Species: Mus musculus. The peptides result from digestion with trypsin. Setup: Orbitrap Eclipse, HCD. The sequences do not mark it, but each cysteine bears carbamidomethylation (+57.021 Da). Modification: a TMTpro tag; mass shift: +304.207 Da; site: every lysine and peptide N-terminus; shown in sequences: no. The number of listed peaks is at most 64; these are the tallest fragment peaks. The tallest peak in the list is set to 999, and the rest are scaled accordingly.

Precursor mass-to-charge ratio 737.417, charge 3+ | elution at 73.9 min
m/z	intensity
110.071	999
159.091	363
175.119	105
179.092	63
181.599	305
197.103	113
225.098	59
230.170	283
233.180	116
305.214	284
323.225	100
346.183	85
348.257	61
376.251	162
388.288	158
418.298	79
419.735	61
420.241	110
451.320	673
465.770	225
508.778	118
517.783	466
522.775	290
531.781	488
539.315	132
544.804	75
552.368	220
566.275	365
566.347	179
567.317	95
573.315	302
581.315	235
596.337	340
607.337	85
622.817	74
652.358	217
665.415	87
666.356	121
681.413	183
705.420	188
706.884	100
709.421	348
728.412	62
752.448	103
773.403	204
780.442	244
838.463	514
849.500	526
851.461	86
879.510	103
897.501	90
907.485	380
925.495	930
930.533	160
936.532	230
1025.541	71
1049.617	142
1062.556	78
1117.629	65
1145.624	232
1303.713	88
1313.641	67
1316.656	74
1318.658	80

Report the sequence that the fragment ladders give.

For the precursor at m/z 737.417 in charge state 3+, the neutral mass is 2209.229 Da.

The y-ion series, read from the C-terminus, with a start of 19.018 (water plus a proton):
y1 451.320: +432.302 = K(+304.21)
y2 552.368: +101.048 = T
y3 681.413: +129.045 = E
y4 752.448: +71.035 = A
y5 849.500: +97.052 = P
y6 936.532: +87.032 = S
y7 1049.617: +113.085 = L/I
From: last y ion; to: whole peptide (MH+); difference: 1160.62 = an open gap

For the b series, read from the N-terminus and start from a proton (1.007):
b1 376.251: +375.244 = A with the terminal +304.21
b2 539.315: +163.064 = Y
b3 596.337: +57.022 = G
b4 709.421: +113.084 = L/I
b5 838.463: +129.042 = E
b6 925.495: +87.032 = S
b7 1062.556: +137.061 = H

Across the two ladders, b 1062.556 to the complement of y 1049.617: 99.07 = V

The assignment is AYGIESHVLSPAETK, and calculation gives its mass as 2209.224 Da. Caveat: nothing in these steps tells L from I.

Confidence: very high
Explained peaks: immonium H at 110.07; int SH-CO at 197.10; int SH at 225.10; whole tag at 305.21; a1 at 348.26; b1 at 376.25; y1 at 451.32; b7-H2O^2+ at 522.78; b7^2+ at 531.78; b2 at 539.32; y2 at 552.37; b8^2+ at 581.32; b3 at 596.34; y3 at 681.41; b4 at 709.42; y4 at 752.45; b5 at 838.46; y5 at 849.50; a6 at 897.50; b6-H2O at 907.49; b6 at 925.50; y6 at 936.53; y7 at 1049.62; b7 at 1062.56